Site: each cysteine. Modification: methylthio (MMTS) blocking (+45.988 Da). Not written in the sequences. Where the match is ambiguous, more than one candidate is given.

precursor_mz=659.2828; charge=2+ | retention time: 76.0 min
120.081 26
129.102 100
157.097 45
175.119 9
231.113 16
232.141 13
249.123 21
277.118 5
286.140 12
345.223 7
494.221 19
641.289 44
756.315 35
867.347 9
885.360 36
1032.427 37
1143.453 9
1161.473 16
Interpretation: GVEFEDFCLGR
Match probability: 99%
Modifications: only the fixed ones; Backbone bonds with an ion: 9 of 10; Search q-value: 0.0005; Protein match: ATP-dependent RNA helicase cgh-1 (cgh-1, Q95YF3); Residues: 42-52; Precursor neutral mass: 1316.551 Da; Stretches of unproven order: G1-V2
Peaks accounted for: immonium F at 120.08, a2 at 129.10, b2 at 157.10, y1 at 175.12, y2 at 232.14, int EF-CO at 249.12, int EF at 277.12, b3 at 286.14, y3 at 345.22, y4 at 494.22, y5 at 641.29, y6 at 756.32, y7-H2O at 867.35, y7 at 885.36, y8 at 1032.43, b10 at 1143.45, y9 at 1161.47

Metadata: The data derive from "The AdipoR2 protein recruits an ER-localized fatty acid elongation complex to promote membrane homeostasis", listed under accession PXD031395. The study covers Caenorhabditis elegans and Homo sapiens. Sample conditions: material: whole worms; genotype: HA::PAQR-2 (endogenous tag); extract: anti-HA immunoprecipitate; method: Q Exactive HF, HCD. The digesting enzyme was trypsin. Precursors were fragmented using HCD.